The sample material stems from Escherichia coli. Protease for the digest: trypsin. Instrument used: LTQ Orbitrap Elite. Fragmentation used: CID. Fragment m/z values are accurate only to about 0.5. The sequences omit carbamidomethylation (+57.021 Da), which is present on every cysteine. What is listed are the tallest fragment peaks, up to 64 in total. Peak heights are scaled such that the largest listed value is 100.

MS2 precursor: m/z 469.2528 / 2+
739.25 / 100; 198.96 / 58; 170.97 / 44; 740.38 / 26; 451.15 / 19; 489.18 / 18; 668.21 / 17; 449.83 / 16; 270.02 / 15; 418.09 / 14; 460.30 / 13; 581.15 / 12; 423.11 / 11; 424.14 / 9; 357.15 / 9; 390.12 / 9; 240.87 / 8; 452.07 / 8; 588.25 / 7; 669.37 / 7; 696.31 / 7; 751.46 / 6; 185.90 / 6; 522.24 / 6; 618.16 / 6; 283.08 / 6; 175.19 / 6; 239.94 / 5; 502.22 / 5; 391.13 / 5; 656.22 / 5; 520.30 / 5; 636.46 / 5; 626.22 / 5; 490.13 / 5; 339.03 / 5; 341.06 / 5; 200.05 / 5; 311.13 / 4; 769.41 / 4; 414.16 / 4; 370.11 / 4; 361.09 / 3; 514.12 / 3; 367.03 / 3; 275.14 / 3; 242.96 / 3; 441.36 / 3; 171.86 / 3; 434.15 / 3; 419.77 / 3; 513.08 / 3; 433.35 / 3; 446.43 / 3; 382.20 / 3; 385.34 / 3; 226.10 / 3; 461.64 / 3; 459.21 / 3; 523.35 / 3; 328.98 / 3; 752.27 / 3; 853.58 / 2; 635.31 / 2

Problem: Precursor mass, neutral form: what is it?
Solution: That works out to 936.491 Da: (m/z − 1.00728) × 2.

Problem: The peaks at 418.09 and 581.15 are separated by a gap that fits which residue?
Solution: The gap equals 163.06 and corresponds to tyrosine (Y), which has a residue mass of 163.06.

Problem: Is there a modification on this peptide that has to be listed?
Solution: No, none to report.

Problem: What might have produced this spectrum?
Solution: VVASYGWR
P(correct): 99%
Other contenders: none in contention

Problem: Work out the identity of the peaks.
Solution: 739.25 y6, 198.96 b2, 170.97 a2, 740.38 y6 isotope, 668.21 y5, 270.02 b3, 418.09 y3, 460.30 precursor-H2O++, 581.15 y4, 357.15 b4, 669.37 y5 isotope, 502.22 b5-H2O, 520.30 b5, 339.03 b4-H2O, 361.09 y2

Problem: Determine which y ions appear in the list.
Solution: y2, y3, y4, y5 and y6.

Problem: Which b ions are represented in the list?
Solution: b2, b3, b4 and b5.

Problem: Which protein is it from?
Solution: Low affinity potassium transport system protein Kup (kup, Q8XAW9), residues 536 to 543.